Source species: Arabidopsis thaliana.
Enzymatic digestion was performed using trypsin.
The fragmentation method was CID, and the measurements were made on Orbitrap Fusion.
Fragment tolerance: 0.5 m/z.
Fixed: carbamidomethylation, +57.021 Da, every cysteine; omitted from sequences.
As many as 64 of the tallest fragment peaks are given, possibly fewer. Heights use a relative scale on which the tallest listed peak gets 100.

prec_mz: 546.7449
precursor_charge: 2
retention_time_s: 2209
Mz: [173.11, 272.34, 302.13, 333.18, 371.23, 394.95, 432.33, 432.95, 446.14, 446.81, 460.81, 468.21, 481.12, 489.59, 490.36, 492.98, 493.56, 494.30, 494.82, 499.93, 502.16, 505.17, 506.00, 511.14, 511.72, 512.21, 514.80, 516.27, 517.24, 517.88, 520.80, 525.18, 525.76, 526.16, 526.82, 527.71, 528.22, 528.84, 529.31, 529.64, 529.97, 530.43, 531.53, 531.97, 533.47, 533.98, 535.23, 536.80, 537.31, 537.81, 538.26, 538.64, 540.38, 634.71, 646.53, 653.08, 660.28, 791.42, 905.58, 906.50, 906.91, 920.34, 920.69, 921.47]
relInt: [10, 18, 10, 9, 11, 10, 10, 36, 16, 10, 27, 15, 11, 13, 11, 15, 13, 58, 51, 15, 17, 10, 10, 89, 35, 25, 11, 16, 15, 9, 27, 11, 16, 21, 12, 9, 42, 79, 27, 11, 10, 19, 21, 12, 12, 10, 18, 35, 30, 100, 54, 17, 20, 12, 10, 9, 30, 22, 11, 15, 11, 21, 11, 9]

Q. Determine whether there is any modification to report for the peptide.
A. No.

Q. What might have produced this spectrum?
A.
- TAEMDCLPR [90%]

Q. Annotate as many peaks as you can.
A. [(173.11, "b(2)"), (302.13, "b(3)"), (432.95, "b(4)"), (460.81, "y(7) 2+"), (537.81, "precursor-H2O 2+"), (660.28, "y(5)"), (791.42, "y(6)"), (920.34, "y(7)")]

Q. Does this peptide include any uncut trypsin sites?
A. None were missed.